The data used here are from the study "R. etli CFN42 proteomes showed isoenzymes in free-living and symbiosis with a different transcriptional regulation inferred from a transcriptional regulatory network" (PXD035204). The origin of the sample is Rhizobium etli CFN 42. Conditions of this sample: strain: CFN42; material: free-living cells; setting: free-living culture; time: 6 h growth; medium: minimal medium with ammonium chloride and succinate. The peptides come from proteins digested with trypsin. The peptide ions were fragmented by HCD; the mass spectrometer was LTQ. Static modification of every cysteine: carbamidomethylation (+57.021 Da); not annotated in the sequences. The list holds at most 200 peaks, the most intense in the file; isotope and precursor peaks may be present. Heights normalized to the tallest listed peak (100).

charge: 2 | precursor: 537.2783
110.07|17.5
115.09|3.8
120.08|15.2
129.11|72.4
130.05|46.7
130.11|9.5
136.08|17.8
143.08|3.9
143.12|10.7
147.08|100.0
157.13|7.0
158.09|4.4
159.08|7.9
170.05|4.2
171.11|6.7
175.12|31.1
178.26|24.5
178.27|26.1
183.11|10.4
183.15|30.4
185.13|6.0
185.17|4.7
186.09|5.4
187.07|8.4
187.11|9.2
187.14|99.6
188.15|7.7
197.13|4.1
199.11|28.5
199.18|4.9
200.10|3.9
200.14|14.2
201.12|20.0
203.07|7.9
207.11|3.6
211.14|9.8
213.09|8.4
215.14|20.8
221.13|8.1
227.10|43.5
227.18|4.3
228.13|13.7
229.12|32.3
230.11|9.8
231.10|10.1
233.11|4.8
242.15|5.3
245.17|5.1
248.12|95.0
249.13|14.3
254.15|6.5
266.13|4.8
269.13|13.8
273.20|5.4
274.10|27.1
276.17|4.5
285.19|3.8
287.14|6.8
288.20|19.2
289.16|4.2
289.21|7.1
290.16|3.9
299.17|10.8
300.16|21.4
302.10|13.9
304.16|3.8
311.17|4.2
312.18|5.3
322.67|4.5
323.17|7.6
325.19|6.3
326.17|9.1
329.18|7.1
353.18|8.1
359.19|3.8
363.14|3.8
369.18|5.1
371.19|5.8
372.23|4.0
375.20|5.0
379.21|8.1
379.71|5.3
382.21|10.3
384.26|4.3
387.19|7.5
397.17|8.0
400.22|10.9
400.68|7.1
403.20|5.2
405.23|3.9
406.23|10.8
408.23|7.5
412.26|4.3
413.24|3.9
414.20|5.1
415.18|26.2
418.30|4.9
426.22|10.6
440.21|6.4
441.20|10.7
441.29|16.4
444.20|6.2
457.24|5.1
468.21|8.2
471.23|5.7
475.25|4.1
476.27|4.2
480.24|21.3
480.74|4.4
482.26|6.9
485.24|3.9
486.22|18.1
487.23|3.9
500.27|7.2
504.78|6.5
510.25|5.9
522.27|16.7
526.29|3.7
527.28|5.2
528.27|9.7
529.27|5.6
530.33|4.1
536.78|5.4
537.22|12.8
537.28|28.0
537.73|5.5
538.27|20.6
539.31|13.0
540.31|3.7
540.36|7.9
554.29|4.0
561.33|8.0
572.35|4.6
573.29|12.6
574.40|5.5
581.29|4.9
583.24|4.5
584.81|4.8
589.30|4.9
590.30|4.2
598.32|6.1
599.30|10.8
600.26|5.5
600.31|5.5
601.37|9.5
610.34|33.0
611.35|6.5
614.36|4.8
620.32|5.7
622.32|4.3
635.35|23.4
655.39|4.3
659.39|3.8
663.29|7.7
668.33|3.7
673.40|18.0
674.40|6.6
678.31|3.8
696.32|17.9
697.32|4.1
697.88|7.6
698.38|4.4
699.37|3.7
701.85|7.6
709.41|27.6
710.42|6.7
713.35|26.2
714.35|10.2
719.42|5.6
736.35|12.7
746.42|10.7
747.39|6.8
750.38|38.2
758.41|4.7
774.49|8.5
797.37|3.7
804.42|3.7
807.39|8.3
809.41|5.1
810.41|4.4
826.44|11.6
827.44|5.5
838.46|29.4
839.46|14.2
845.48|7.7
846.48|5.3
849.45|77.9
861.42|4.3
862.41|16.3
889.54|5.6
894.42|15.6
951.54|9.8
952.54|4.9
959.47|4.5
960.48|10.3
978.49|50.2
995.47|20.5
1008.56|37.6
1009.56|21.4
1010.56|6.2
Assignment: LDADLANITQ
Estimated probability: 99%
PTMs: none
Molecular formula: C45H76N12O18
Calculated monoisotopic mass: 1072.5401 Da
Intensity explained: 26%
Cleavages seen: 8 of 9
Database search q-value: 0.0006
From protein: Pseudoazurin (azuPf, Q2JYD7)
Position in protein: 138-147
Protein's organism: Rhizobium etli
Order not shown by the fragments: L1-D2
Fragment ions:
147.08 → y1+ +Q
248.12 → y2+ +T
475.25 → y4+ +NI
229.12 → b2+ +LD
300.16 → b3+ +A
415.18 → b4+ +D
528.27 → b5+ +L
599.30 → b6+ +A
713.35 → b7+ +N
826.44 → b8+ +I
130.05 → y1-NH3+
230.11 → y2-H2O+
231.10 → y2-NH3+
457.24 → y4-H2O+
397.17 → b4-H2O+
510.25 → b5-H2O+
581.29 → b6-H2O+
696.32 → b7-NH3+
809.41 → b8-NH3+
201.12 → a2+
387.19 → a4+
500.27 → a5+
537.28 → precursor++
299.17 → int LAN
302.10 → int DAD
311.17 → int NIT-H2O
329.18 → int NIT
371.19 → int ADLA
400.22 → int ANIT
412.26 → int LANI
414.20 → int DLAN
249.13 → y2+ isotope
529.27 → b5+ isotope
600.31 → b6+ isotope
697.32 → b7-NH3+ isotope
714.35 → b7+ isotope
810.41 → b8-NH3+ isotope
827.44 → b8+ isotope